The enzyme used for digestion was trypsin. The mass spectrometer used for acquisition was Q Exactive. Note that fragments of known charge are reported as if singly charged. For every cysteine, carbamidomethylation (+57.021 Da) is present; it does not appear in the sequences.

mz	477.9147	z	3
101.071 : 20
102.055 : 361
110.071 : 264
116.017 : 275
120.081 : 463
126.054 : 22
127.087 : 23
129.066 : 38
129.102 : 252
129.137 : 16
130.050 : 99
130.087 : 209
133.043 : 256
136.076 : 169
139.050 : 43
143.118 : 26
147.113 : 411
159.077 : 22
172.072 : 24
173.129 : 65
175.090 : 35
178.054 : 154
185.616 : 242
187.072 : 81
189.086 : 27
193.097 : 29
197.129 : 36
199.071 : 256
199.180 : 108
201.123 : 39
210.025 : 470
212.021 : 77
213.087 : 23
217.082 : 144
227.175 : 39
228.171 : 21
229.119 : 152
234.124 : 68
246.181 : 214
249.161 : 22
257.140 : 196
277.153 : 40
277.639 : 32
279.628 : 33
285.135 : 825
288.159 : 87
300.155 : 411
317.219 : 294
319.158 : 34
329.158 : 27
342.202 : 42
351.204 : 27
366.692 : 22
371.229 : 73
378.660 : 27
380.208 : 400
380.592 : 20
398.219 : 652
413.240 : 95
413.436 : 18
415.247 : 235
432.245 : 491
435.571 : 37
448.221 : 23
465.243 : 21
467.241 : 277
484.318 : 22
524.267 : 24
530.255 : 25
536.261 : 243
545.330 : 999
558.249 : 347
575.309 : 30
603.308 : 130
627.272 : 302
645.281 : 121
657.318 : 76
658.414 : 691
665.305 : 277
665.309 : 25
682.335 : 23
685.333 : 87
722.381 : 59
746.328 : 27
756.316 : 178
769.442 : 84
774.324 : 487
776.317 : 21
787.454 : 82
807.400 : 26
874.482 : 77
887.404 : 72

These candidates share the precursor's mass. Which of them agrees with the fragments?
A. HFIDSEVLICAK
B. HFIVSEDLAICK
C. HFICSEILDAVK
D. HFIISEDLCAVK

C, peptide HFICSEILDAVK. b and y ions matched: 3 for A, 3 for B, 15 for C and 5 for D.

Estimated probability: 0.99
Matched peaks:
* 102.055 = immonium E
* 110.071 = immonium H
* 120.081 = immonium F
* 129.102 = y1-H2O
* 130.087 = y1-NH3
* 133.043 = immonium C(cam)
* 147.113 = y1
* 159.077 = internal DA-CO
* 187.072 = internal DA
* 189.086 = internal SE-CO
* 199.071 = internal SE-H2O
* 199.180 = internal IL-CO
* 201.123 = internal LD-CO
* 217.082 = internal SE
* 227.175 = internal IL
* 228.171 = y2-H2O
* 229.119 = internal LD
* 246.181 = y2
* 257.140 = a2
* 279.628 = b4^2+
* 285.135 = b2
* 300.155 = internal LDA
* 317.219 = y3
* 342.202 = internal ILD
* 378.660 = b6-H2O^2+
* 380.208 = b3-H2O
* 398.219 = b3
* 413.240 = internal ILDA
* 432.245 = y4
* 530.255 = a4
* 545.330 = y5
* 558.249 = b4
* 627.272 = b5-H2O
* 645.281 = b5
* 658.414 = y6
* 746.328 = a6
* 756.316 = b6-H2O
* 769.442 = y7-H2O
* 774.324 = b6
* 787.454 = y7
* 874.482 = y8
* 887.404 = b7